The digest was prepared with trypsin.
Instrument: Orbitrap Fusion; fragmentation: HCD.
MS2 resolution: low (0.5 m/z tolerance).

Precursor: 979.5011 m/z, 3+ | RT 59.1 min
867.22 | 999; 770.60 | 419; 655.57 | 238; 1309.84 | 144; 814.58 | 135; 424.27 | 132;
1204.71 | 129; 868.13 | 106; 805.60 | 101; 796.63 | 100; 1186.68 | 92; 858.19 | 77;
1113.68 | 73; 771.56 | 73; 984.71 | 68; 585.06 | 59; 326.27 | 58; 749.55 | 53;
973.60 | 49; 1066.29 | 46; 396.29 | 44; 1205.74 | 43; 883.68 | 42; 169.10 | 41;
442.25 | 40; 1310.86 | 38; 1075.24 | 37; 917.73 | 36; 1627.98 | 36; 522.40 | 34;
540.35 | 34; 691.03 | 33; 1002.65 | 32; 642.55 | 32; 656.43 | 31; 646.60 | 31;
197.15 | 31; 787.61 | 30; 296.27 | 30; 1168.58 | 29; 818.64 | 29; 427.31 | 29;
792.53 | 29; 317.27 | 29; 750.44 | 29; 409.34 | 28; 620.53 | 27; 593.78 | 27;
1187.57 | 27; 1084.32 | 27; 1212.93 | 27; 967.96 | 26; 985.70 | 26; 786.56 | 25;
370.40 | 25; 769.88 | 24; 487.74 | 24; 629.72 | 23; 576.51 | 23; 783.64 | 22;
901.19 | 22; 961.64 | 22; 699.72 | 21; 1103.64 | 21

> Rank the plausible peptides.
SQGPNHQGPVTTPPTGAPVETLPENIAAR
Probability correct: 0.99

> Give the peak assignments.
867.22 y17++, 770.60 y7, 655.57 y12++ or y6-H2O, 1309.84 y12, 814.58 b17++, 1204.71 b12, 805.60 b17-H2O++, 1186.68 b12-H2O, 858.19 y17-H2O++, 1113.68 y10, 771.56 y7 13C, 984.71 y9, 749.55 b7, 1066.29 y21++, 1205.74 b12 13C, 883.68 y8, 1075.24 b22-H2O++, 917.73 y18++, 1627.98 b17, 1002.65 b10, 317.27 y3, 1187.57 b12-H2O 13C, 1084.32 b22++, 1212.93 y11, 985.70 y9 13C, 370.40 b4, 1103.64 b11

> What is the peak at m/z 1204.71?
Ion: b12. m/z: 1204.71. Corresponds to the first 12 residues (SQGPNHQGPVTT), charge 1+.